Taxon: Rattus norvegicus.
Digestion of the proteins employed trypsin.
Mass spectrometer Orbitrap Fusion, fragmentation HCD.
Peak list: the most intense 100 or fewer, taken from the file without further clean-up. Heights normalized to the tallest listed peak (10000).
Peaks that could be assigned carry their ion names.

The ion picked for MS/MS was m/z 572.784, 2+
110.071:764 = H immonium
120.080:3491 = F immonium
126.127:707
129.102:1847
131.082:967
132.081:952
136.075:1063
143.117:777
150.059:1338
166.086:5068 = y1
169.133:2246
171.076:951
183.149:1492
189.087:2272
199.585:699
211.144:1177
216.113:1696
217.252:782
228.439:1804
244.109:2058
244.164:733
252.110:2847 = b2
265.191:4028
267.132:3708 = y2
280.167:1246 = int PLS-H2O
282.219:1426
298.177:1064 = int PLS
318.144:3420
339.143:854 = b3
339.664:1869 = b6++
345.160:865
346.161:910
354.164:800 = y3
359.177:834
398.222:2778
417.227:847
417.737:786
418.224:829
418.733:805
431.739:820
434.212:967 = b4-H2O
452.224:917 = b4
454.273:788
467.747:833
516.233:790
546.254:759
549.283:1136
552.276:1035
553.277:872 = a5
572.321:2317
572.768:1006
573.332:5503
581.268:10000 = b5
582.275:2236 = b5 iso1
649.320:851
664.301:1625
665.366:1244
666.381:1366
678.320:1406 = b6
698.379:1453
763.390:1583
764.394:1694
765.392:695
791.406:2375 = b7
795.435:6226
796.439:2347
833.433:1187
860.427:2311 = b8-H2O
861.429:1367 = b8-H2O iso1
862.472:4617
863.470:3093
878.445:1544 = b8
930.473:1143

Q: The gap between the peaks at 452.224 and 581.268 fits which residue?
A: gap=129.044; residue=glutamate (E); residue mass=129.043

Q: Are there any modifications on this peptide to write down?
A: Nope.

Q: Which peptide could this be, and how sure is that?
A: NHSLEPLSTF 99%

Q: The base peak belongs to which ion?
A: Peak at m/z 581.268, assigned b5: the first 5 residues (NHSLE), charge 1+.

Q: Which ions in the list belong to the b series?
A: b2, b3, b4, b5, b6, b7 and b8.